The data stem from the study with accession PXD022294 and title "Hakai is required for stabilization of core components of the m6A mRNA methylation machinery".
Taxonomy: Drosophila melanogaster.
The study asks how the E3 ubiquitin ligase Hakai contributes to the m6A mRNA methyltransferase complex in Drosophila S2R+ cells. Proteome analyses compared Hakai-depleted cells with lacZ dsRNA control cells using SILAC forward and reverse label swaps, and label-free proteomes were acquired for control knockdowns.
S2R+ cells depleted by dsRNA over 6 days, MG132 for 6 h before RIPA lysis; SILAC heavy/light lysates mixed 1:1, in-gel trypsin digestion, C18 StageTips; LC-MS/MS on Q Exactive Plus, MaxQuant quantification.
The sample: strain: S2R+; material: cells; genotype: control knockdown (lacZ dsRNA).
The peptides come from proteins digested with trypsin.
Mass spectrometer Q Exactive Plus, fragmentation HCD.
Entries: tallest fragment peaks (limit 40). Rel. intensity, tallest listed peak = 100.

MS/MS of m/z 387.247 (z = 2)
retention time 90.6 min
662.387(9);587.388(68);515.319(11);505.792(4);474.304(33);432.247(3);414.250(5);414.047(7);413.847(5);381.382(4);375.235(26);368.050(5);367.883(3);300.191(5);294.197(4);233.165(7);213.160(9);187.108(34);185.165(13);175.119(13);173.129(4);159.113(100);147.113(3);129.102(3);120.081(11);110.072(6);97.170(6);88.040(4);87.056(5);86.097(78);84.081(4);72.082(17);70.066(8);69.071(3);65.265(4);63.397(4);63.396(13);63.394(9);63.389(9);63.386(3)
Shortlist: {"SVIVSLR": "90%"}
Formula: C34H64N10O10
Calculated monoisotopic mass: 772.4807 Da
Backbone bonds with an ion: 4 of 6
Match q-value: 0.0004
Protein: Ubiquitin carboxyl-terminal hydrolase puf (puf, Q9VC56)
Protein's organism: Drosophila melanogaster
Observed mass: 772.479 Da
Ions assigned: 72.082 (Imm-V) | 86.097 (Imm-L/I) | 159.113 (a2) | 175.119 (y1) | 185.165 (int VI-28) | 187.108 (b2) | 213.160 (int VI) | 294.197 (y5^2) | 300.191 (b3) | 375.235 (y3) | 474.304 (y4) | 587.388 (y5)